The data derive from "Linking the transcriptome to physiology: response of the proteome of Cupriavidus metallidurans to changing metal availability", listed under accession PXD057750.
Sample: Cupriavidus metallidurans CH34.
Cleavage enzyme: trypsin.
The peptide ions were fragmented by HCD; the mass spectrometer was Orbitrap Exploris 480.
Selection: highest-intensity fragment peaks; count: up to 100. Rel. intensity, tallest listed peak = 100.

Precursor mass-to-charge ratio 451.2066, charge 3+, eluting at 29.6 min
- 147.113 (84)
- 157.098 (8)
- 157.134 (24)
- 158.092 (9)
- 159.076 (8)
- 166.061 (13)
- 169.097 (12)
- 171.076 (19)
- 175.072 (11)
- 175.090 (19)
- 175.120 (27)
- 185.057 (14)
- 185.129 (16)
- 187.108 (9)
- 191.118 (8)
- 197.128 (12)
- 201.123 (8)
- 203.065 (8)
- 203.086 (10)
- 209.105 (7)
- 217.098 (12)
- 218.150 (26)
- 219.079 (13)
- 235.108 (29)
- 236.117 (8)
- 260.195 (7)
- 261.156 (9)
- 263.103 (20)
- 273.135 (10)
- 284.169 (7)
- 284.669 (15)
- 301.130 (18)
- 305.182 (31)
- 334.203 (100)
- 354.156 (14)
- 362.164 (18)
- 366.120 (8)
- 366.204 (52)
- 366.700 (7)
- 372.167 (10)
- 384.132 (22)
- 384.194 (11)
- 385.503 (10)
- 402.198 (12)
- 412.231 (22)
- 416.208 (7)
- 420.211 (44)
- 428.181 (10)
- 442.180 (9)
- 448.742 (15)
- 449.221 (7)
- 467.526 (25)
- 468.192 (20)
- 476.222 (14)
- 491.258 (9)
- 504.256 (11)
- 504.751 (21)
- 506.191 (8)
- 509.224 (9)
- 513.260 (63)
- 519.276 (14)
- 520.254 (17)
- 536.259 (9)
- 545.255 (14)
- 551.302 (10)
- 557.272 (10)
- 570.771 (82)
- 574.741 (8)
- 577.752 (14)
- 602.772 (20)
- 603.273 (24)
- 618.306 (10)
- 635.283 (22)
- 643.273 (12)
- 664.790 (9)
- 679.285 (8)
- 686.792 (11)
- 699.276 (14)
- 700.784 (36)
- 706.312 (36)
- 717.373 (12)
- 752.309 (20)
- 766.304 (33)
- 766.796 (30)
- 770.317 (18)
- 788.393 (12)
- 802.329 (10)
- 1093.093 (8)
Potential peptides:
1. FDENDVRPM(+15.99)GR (confidence 0.90)
Formula: C55H86N18O20S; Theoretical neutral mass: 1350.5986 Da; Precursor error: -0.5 ppm; Matched intensity: 31%; Cleavages seen: 6 of 10; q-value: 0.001; Measured neutral mass: 1350.598 Da
Peak labels:
  158.092 y1-NH3
  175.120 y1
  235.108 a2
  263.103 b2
  334.203 y6-CH4SO++
  366.204 y6++
  412.231 y4-CH4SO
  476.222 y4
  506.191 b4
  513.260 y9-CH4SO++
  536.259 y9-H2O++
  545.255 y9++
  570.771 y10-CH4SO++
  602.772 y10++
  603.273 y10++ isotope